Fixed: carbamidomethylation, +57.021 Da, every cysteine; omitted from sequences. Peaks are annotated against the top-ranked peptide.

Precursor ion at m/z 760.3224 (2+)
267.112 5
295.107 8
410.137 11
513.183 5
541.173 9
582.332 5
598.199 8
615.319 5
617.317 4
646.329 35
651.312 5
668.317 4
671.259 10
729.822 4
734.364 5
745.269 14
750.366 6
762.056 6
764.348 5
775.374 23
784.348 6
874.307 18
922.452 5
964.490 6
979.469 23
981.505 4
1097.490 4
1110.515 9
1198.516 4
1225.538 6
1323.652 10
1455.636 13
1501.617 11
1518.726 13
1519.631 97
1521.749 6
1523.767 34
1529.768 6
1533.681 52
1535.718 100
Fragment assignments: 646.329: y5, 775.374: y6, 922.452: y7, 979.469: y8, 1110.515: y9, 1225.538: y10, 295.107: b2, 410.137: b3, 541.173: b4, 598.199: b5, 745.269: b6, 874.307: b7, 582.332: y5-64, 267.112: a2, 513.183: a4, 1519.631: precursor
Peptide candidates:
  M[+15.9949]FDMGFEPQVM[+15.9949]R, confident, 99%
Matched intensity: 47%; From protein: Probable ATP-dependent RNA helicase DDX46 (Ddx46, Q569Z5); Protein positions: 534-545; Observed mass: 1518.630 Da; Residues whose order the peaks leave open: M1-F2, P8-R12

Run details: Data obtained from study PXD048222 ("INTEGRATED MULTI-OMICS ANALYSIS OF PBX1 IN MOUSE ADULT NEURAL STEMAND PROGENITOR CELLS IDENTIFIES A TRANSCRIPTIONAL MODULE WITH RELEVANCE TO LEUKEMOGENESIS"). The sample is from Mus musculus. Protease for the digest: trypsin. Acquisition instrument: timsTOF Pro 2. The software merged each recognised isotope cluster into one peak at charge 1.